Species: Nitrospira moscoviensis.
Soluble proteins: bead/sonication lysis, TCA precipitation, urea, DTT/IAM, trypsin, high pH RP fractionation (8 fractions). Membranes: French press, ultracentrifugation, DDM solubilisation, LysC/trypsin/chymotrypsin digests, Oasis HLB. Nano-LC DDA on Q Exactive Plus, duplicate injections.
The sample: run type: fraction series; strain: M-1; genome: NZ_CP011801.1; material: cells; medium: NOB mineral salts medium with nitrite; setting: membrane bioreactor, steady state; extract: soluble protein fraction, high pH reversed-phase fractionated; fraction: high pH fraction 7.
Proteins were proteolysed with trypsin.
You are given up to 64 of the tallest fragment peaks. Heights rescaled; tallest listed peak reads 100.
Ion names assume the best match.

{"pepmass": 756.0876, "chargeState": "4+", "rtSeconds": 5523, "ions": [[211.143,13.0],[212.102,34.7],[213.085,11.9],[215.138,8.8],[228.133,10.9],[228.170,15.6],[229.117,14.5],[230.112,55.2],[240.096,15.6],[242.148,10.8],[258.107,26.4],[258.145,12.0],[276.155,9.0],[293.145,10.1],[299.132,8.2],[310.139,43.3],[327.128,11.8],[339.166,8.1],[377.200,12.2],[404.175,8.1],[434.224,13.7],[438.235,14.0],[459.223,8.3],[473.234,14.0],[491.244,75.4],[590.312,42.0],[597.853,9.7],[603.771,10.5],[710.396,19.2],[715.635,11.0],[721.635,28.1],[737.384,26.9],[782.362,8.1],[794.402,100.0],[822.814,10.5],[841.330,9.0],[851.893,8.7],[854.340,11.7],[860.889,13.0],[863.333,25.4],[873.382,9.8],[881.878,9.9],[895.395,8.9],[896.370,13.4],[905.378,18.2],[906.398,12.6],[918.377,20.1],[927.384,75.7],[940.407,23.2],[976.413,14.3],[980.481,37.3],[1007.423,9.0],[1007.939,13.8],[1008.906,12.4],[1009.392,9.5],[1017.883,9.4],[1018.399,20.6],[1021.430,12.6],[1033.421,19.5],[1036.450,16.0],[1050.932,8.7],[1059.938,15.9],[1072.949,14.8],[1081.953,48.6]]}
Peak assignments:
  276.16 y2 +EK
  377.20 y3 +T
  434.22 y4 +G
  491.24 y5 +G
  590.31 y6 +V
  737.38 y7 +F
  794.40 y8 +G
  980.48 y9 +W
  1033.42 y18++
  1081.95 y19++ +P
  873.38 y23+++
  404.18 b4
  603.77 b11++
  782.36 b14++ +PLF
  1021.43 b18++
  258.15 y2-H2O
  473.23 y5-H2O
  1072.95 y19-H2O++
  258.11 b3-H2O
Proposed sequence: SSTQLDVKPPDPLFSC[+57.0215]C[+57.0215]AWGFVGGTEK and a calcium ion in place of two protons (+37.947 Da), position not fixed by the fragments, probability 90%
Species: Nitrospira moscoviensis